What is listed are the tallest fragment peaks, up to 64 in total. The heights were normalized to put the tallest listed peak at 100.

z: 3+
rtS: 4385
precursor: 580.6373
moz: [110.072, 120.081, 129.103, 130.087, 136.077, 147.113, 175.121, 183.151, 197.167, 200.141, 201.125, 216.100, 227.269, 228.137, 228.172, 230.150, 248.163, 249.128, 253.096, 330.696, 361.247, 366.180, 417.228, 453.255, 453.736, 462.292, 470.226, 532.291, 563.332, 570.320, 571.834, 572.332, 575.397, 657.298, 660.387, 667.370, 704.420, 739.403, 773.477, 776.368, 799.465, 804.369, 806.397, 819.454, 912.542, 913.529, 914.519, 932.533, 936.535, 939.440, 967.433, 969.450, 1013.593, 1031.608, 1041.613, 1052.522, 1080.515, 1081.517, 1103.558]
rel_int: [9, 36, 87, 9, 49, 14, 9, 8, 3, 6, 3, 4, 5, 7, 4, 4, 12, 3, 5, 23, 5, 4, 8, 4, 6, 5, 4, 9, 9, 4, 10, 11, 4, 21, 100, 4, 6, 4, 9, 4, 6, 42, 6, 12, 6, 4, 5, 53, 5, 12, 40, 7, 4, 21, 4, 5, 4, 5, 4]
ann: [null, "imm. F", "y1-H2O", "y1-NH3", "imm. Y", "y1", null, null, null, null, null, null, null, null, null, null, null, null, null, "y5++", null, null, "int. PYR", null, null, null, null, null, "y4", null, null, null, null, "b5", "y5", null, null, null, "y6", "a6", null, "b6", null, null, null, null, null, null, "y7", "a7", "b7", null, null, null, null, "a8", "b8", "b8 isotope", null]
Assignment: QRDQEFYIPYRPK, 99%
PTMs: none
Error: +6.3 ppm
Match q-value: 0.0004
Protein match: ATP-dependent RNA helicase DDX54 (DDX54, Q8TDD1)
Precursor neutral mass: 1738.890 Da
Residues the ladder does not order: Q1-E5, Y10-P12

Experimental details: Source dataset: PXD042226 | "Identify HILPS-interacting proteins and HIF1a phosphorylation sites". Origin (species): Homo sapiens. Conditions of this sample: material: RNA pull-down eluate; treatment: bait: biotinylated sense HILPS RNA. Cleaved with trypsin. Fragmentation by HCD; spectra measured on Q Exactive.